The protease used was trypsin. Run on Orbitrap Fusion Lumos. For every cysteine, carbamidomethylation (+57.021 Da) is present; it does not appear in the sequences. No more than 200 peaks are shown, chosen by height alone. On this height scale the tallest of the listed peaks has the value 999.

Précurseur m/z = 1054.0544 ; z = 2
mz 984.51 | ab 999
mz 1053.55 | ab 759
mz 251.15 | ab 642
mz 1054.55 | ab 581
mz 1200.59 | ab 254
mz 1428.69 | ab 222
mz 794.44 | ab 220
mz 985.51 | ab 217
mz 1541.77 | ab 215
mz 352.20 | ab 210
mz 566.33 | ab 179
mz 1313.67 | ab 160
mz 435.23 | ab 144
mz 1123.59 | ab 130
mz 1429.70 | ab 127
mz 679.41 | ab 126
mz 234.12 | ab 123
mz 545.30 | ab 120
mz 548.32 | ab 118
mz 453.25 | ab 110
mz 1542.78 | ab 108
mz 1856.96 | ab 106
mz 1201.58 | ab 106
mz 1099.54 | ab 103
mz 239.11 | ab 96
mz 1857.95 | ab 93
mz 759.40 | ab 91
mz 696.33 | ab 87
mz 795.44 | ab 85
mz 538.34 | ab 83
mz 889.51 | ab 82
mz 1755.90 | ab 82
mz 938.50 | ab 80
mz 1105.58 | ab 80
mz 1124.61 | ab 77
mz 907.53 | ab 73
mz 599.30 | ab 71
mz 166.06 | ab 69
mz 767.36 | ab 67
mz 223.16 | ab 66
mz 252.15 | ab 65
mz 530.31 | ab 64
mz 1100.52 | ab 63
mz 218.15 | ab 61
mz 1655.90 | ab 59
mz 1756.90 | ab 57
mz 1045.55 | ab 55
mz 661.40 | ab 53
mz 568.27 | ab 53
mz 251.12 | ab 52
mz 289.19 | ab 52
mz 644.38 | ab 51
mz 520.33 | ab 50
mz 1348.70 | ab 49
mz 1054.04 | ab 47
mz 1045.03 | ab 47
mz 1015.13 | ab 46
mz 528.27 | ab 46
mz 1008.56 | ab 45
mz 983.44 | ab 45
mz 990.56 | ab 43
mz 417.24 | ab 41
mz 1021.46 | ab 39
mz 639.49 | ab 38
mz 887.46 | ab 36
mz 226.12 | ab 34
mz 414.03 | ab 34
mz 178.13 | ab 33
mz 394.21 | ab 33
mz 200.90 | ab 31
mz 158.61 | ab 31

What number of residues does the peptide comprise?
The peptide is 19 residues long.

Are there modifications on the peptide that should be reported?
Yes, modified as follows: formylation on S13.

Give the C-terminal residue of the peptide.
Lysine, symbol K.

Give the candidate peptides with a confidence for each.
LHTTLLDITDPQS[Formyl]VQQAAK
P(correct): 0.90

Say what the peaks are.
y2 (218.15) | a2 (223.16) | internal PQ (226.12) | internal HT (239.11) | b2 (251.15) | b2 13C (252.15) | y3 (289.19) | b3 (352.20) | y4 (417.24) | b4-H2O (435.23) | b4 (453.25) | y5-NH3 (528.27) | y5 (545.30) | b5-H2O (548.32) | b5 (566.33) | internal PQS[Formyl]VQ (568.27) | y6 (644.38) | b6-H2O (661.40) | b6 (679.41) | internal PQS[Formyl]VQQ (696.33) | y7 (759.40) | b7 (794.44) | b7 13C (795.44) | y8 (887.46) | b8-H2O (889.51) | b8 (907.53) | y9 (984.51) | y9 13C (985.51) | b9-H2O (990.56) | b9 (1008.56) | p-H2O++ (1045.03) | p-NH3++ (1045.55) | y10 (1099.54) | b10-H2O (1105.58) | b10 (1123.59) | y11 (1200.59) | y11 13C (1201.58) | y12 (1313.67) | b12 (1348.70) | y13 (1428.69) | y13 13C (1429.70) | y14 (1541.77) | y14 13C (1542.78) | y16 (1755.90) | y16 13C (1756.90) | y17 (1856.96) | y17 13C (1857.95)

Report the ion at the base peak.
The peak at m/z 984.51 comes from y9, that is, the last 9 residues (PQSVQQAAK), charge 1+.

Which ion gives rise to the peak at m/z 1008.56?
The peak at m/z 1008.56 comes from b9, that is, the first 9 residues (LHTTLLDIT), charge 1+.

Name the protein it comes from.
Retinol dehydrogenase 5 (RDH5, Q92781), residues 76 to 94.

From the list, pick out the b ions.
b2, b3, b4, b5, b6, b7, b8, b9, b10 and b12.